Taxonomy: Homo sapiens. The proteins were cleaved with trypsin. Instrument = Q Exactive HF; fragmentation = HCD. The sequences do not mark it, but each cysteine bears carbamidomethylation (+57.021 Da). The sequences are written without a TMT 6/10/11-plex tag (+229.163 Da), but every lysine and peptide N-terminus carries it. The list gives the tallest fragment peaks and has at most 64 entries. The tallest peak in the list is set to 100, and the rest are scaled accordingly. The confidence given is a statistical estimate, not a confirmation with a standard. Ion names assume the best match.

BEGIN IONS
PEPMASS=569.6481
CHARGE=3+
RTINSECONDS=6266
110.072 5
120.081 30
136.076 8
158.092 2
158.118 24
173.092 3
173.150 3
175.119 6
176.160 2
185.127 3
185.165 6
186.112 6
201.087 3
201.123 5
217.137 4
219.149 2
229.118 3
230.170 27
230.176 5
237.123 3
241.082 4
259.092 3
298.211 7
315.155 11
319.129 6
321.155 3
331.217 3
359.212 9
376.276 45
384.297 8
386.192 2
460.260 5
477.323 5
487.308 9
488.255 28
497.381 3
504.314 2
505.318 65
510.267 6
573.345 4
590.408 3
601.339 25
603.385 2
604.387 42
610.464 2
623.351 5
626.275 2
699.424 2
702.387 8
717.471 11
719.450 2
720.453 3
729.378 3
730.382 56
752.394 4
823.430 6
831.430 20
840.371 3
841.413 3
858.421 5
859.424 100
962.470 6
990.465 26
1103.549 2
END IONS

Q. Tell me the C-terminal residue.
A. K, lysine.

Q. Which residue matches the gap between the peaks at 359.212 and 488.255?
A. Taking the difference yields 129.043, in agreement with glutamate (E), residue mass 129.043.

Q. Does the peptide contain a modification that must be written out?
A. No, nothing to report.

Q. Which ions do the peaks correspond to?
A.
376.276 → y1 +K
505.318 → y2 +E
604.387 → y3 +V
717.471 → y4 +L
359.212 → b1 +E
488.255 → b2 +E
601.339 → b3 +L
730.382 → b4 +E
859.424 → b5 +E
990.465 → b6 +M
1103.549 → b7 +L
487.308 → y2-H2O
841.413 → b5-H2O
331.217 → a1
460.260 → a2
573.345 → a3
702.387 → a4
831.430 → a5
962.470 → a6
201.123 → int VE-CO
229.118 → int VE
241.082 → int EE-H2O
259.092 → int EE
230.170 → whole tag

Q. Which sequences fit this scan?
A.
#1 EELEEMLVEK | 99%

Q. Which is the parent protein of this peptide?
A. Small ribosomal subunit protein uS9m (MRPS9, P82933), residues 203 to 212.

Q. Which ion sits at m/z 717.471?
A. The ion at m/z 717.471 is y4, corresponding to the last 4 residues (LVEK), charge 1+.